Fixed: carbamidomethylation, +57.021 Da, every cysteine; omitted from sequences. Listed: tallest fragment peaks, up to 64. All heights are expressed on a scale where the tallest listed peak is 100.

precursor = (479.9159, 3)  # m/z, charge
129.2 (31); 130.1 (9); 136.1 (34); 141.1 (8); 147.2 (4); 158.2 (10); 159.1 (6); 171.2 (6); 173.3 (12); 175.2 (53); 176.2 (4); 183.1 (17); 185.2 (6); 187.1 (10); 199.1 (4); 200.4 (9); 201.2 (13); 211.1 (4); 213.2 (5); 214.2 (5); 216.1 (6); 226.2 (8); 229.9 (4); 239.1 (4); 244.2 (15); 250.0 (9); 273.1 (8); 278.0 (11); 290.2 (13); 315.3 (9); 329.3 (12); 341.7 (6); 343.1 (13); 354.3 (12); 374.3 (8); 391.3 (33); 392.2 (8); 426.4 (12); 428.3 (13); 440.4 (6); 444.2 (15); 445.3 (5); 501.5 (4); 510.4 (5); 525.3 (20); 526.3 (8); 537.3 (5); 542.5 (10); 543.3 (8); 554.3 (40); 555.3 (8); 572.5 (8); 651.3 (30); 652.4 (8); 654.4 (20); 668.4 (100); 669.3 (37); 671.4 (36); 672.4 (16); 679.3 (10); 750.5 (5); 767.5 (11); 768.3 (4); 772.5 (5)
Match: not identified
Observed mass: 1436.726 Da

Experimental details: Sampled organism(s): Flavobacterium sp. 316. Sample conditions: strain: DSM2064 (UW101); treatment: phosphate deplete; dose: 50 µM KH2PO4; medium: Minimal A medium with glucose. Enzymatic digestion was performed using trypsin. What were the spectra measured on? Orbitrap Fusion ETD. MS2 resolution: low (0.5 m/z tolerance).